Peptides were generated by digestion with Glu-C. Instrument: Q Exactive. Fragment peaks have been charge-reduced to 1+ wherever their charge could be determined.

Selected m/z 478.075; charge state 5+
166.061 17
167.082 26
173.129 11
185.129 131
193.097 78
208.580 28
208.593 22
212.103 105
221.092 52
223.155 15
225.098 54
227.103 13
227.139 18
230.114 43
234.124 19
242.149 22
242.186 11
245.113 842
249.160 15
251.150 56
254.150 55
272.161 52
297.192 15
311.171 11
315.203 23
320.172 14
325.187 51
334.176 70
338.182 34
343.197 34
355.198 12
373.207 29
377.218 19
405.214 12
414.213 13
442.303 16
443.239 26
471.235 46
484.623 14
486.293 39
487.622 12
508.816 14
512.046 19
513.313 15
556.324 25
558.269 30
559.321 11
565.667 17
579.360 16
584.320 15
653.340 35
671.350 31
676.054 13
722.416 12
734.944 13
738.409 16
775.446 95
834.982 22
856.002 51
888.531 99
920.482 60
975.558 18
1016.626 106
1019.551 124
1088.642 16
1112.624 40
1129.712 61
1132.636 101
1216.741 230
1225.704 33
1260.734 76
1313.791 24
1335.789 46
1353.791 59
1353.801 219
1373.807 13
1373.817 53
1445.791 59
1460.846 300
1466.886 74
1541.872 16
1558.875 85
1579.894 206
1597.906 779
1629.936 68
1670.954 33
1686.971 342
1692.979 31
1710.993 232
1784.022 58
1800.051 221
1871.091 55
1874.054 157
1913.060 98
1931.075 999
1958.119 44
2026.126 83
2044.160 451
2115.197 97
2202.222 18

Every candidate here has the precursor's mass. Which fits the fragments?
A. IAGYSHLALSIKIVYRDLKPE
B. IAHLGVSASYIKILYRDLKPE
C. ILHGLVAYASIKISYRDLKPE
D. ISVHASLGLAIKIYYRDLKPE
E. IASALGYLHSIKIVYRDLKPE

IASALGYLHSIKIVYRDLKPE, labeled E.

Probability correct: 99%
Fragment assignments: 1931.08 [y(16)], 245.11 [y(2)], 1597.91 [y(13)], 2044.16 [y(17)], 1460.85 [y(12)], 1710.99 [y(14)], 1579.89 [y(13)-H2O], 1874.05 [y(15)], 185.13 [b(2)], 1019.55 [y(8)], 212.10 [int. ASA-H2O], 1132.64 [y(9)], 1913.06 [y(16)-H2O], 2115.20 [y(18)], 193.10 [int. GY-CO], 1260.73 [y(10)], 1466.89 [b(14)], 334.18 [int. LGY], 1629.94 [b(15)], 920.48 [y(7)], 251.15 [int. LH], 254.15 [b(3)-H2O], 225.10 [int. HS], 1373.82 [y(11)], 221.09 [int. GY], 272.16 [b(3)], 325.19 [b(4)-H2O], 856.00 [y(14)++], 471.24 [int. GYLH], 230.11 [int. ASA], 486.29 [y(4)], 338.18 [int. LHS], 343.20 [b(4)], 1692.98 [y(14)-H2O], 373.21 [y(3)], 315.20 [a(4)], 242.15 [int. ALG], 2202.22 [y(19)], 442.30 [int. SIKI], 513.31 [int. RDLK], 223.16 [int. LH-CO], 320.17 [int. YR], 227.10 [y(2)-H2O], 414.21 [int. YLH], 355.20 [y(3)-H2O], 405.21 [int. ALGY], 487.62 [y(12)+++], 722.42 [y(12)-NH3++], 242.19 [int. IK]